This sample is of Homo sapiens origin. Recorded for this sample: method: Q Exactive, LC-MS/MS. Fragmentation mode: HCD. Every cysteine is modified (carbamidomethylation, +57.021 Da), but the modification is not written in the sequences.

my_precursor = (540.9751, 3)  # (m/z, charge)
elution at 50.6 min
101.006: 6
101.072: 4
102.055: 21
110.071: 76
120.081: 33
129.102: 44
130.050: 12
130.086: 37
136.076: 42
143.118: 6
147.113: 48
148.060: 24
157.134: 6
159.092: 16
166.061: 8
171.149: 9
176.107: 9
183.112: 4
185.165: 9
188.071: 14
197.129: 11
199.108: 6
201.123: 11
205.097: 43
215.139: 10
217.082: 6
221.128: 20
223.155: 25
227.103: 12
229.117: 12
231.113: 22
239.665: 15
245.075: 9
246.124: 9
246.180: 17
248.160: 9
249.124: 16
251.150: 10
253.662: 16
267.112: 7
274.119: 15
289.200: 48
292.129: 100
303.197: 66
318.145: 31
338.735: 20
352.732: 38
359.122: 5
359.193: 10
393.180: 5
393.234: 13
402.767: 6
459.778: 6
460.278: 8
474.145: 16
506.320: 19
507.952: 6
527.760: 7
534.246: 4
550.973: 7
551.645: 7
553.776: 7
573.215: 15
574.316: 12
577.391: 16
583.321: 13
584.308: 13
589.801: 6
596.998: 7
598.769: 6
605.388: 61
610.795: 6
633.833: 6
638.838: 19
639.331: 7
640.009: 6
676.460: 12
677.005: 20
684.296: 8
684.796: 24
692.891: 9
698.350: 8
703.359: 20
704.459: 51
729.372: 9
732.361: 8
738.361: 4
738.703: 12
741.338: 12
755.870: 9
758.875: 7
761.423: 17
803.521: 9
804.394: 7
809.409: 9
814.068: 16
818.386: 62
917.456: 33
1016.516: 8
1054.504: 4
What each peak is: imm. E at 102.055, imm. H at 110.071, y1-H2O at 129.102, y1-NH3 at 130.086, y1 at 147.113, y2 at 246.180, b4++ at 253.662, b5++ at 303.197, b6++ at 352.732, b3 at 393.234, b8++ at 459.778, y4 at 460.278, int DEND at 474.145, b4 at 506.320, y13+++ at 507.952, y5 at 574.316, a5 at 577.391, b5 at 605.388, b11++ at 638.838, a6 at 676.460, y12++ at 692.891, y6 at 703.359, b6 at 704.459, y13++ at 761.423, b7 at 803.521, y7 at 818.386, y8 at 917.456, y9 at 1016.516
Plausible peptides: {"VHRLVVVDENDVVK": 0.99}
Mods: none
Chemical formula: C71H121N21O22
Calculated monoisotopic mass: 1619.8995 Da
Backbone bonds with an ion: 13 of 13
Protein match: 5'-AMP-activated protein kinase subunit gamma-1 (PRKAG1, P54619)
Position in protein: 297-310
Taxon: Homo sapiens
Neutral mass: 1619.903 Da
Residues the ladder does not order: none